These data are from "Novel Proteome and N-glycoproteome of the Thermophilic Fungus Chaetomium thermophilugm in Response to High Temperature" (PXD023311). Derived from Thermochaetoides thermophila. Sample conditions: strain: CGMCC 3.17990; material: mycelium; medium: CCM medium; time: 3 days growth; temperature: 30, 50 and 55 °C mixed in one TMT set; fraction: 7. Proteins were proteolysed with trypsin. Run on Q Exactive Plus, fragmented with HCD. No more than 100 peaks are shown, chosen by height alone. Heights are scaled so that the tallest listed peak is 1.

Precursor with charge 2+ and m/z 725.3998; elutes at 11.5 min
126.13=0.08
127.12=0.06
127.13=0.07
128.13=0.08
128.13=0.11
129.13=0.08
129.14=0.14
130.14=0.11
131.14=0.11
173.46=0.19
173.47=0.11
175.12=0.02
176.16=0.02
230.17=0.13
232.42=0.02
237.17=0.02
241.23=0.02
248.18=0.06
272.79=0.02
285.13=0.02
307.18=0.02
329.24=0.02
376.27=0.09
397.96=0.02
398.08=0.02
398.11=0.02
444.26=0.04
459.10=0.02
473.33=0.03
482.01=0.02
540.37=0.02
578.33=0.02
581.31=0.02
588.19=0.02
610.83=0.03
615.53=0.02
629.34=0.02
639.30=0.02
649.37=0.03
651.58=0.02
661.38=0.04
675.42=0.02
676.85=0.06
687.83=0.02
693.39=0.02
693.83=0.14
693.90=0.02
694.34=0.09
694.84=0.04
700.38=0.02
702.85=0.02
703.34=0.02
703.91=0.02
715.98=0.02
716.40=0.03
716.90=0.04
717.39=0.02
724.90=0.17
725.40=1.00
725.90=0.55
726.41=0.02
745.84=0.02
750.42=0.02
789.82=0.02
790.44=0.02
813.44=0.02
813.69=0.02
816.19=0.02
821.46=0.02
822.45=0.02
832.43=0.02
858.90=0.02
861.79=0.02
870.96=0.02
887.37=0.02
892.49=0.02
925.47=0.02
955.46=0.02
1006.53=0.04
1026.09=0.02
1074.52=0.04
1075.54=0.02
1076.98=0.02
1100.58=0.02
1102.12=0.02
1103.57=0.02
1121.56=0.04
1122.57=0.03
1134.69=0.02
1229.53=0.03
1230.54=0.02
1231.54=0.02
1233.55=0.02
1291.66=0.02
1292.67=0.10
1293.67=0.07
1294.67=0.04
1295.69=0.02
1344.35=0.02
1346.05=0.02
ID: [TMT6plex]-VDNAATASDK[TMT6plex]
Estimated confidence: 99%
Precursor error: -1.8 ppm | Intensity explained: 58% | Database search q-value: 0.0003 | Protein match: lytic cellulose monooxygenase (C4-dehydrogenating) (CTHT_0000930, G0RYX6) | Position in protein: 110-119 | Protein's organism: Chaetomium thermophilum | Order not fixed by the main ion series: S8-D9
Fragment assignments: 376.27 is y1; 578.33 is y3; 649.37 is y4; 750.42 is y5; 821.46 is y6; 892.49 is y7; 1006.53 is y8; 1121.56 is y9; 329.24 is b1; 444.26 is b2; 629.34 is b4; 700.38 is b5; 1074.52 is b9; 716.40 is prec-H2O²⁺; 725.40 is prec²⁺; 230.17 is tag ion; 126.13 is reporter ion; 127.12 is reporter ion; 127.13 is reporter ion; 128.13 is reporter ion; 128.13 is reporter ion; 129.13 is reporter ion; 129.14 is reporter ion; 130.14 is reporter ion; 131.14 is reporter ion; 716.90 is prec-H2O²⁺ M+1; 725.90 is prec²⁺ M+1; 822.45 is y6 M+1; 1122.57 is y9 M+1